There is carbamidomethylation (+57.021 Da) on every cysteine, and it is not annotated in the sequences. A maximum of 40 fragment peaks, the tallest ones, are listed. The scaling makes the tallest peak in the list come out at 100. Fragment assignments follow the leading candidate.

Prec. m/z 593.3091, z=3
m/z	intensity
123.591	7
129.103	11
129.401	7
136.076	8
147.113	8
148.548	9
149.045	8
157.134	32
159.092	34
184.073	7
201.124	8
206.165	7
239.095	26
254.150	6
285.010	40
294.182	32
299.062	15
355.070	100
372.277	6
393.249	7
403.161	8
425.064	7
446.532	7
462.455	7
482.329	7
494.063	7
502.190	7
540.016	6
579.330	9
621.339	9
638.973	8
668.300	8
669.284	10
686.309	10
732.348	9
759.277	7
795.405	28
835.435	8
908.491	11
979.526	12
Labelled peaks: 147.113 y1 +K, 294.182 y2 +F, 393.249 y3 +V, 579.330 y4 +W, 795.405 y6 +SE, 908.491 y7 +L, 979.526 y8 +A, 502.190 b5, 686.309 b7 +LA, 129.103 y1-H2O, 668.300 b7-H2O, 669.284 b7-NH3, 403.161 int(SEW), 159.092 Imm-W
Call: SGNQDLAIALSEWVFK (99%)
Elemental formula: C81H124N20O25 | Mass error: +0.5 ppm | Backbone bonds with an ion: 9 of 15 | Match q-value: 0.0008 | Observed mass: 1776.905 Da

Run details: Proteins were proteolysed with trypsin. Note that the instrument was Q Exactive.